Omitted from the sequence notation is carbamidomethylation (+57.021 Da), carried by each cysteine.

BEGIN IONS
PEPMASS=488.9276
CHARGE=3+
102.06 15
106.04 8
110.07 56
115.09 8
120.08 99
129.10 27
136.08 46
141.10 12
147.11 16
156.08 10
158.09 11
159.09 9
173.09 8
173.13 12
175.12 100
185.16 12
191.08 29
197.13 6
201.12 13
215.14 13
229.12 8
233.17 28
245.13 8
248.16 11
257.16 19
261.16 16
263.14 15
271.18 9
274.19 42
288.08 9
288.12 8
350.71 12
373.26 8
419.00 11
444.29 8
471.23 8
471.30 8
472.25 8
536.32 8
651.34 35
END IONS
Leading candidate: ATDLLGGSVDYVVR
Reliability: 0.99
Other candidates: -
Precursor mass error: -0.7 ppm
Share of listed intensity explained: 36%
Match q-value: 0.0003
Protein match: Adenylosuccinate synthetase (purA2, A0ABY3Z3R6)
Protein's organism: Streptomyces rimosus
Measured neutral mass: 1463.761 Da
Residues whose order the peaks leave open: A1-T2, L4-V9
Assigned peaks: 136.08 (immonium Y), 158.09 (y1-NH3), 173.09 (b2), 175.12 (y1), 257.16 (y2-NH3), 274.19 (y2), 288.12 (b3), 373.26 (y3), 536.32 (y4), 651.34 (y5)

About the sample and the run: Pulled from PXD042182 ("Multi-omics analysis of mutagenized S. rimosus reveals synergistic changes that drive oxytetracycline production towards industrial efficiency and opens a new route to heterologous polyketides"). The sample derives from Streptomyces rimosus subsp. rimosus. The sample: material: cells. Peptides were generated by digestion with trypsin. The peptides were measured on Q Exactive HF. Charge deconvolution was applied to those fragments whose charge was readable.